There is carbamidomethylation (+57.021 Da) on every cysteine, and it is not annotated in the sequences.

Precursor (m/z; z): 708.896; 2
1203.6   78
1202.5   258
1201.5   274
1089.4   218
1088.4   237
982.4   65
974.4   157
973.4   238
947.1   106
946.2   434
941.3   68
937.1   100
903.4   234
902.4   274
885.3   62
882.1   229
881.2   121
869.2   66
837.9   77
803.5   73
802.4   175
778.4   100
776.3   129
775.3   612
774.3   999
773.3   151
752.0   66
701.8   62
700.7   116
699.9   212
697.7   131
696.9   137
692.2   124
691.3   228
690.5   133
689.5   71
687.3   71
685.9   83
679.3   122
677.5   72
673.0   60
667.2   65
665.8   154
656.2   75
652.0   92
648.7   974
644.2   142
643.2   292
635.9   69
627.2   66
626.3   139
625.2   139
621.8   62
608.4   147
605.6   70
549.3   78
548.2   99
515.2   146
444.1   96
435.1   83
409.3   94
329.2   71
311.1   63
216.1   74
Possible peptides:
- SKLDAQPELFIR | firm, 99%
PTMs: none
Chemical formula: C64H105N17O19
Monoisotopic mass: 1415.7773 Da
Share of listed intensity explained: 44%
Backbone bonds with an ion: 8 of 11
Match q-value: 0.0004
Observed mass: 1415.777 Da
Residues whose order the peaks leave open: S1-K2, P7-E8, F10-I11
Explained peaks:
1203.6   78 <n/a>
1202.5   258 <y10 13C>
1201.5   274 <y10>
1089.4   218 <n/a>
1088.4   237 <y9>
982.4   65 <b9>
974.4   157 <y8 13C>
973.4   238 <y8>
947.1   106 <n/a>
946.2   434 <n/a>
941.3   68 <n/a>
937.1   100 <n/a>
903.4   234 <n/a>
902.4   274 <y7>
885.3   62 <y7-NH3>
882.1   229 <n/a>
881.2   121 <n/a>
869.2   66 <n/a>
837.9   77 <n/a>
803.5   73 <n/a>
802.4   175 <n/a>
778.4   100 <n/a>
776.3   129 <n/a>
775.3   612 <y6 13C>
774.3   999 <y6>
773.3   151 <n/a>
752.0   66 <n/a>
701.8   62 <n/a>
700.7   116 <n/a>
699.9   212 <prec-H2O++>
697.7   131 <n/a>
696.9   137 <n/a>
692.2   124 <n/a>
691.3   228 <n/a>
690.5   133 <n/a>
689.5   71 <n/a>
687.3   71 <n/a>
685.9   83 <n/a>
679.3   122 <n/a>
677.5   72 <n/a>
673.0   60 <n/a>
667.2   65 <n/a>
665.8   154 <n/a>
656.2   75 <n/a>
652.0   92 <n/a>
648.7   974 <n/a>
644.2   142 <b6 13C>
643.2   292 <b6>
635.9   69 <n/a>
627.2   66 <n/a>
626.3   139 <n/a>
625.2   139 <b6-H2O>
621.8   62 <b11++>
608.4   147 <n/a>
605.6   70 <n/a>
549.3   78 <n/a>
548.2   99 <y4>
515.2   146 <b5>
444.1   96 <b4>
435.1   83 <y3>
409.3   94 <n/a>
329.2   71 <b3>
311.1   63 <b3-H2O>
216.1   74 <b2>

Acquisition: Peptides were produced with trypsin as the protease. Precursor fragmentation: CID. The fragment scans are low resolution (about ±0.5 m/z).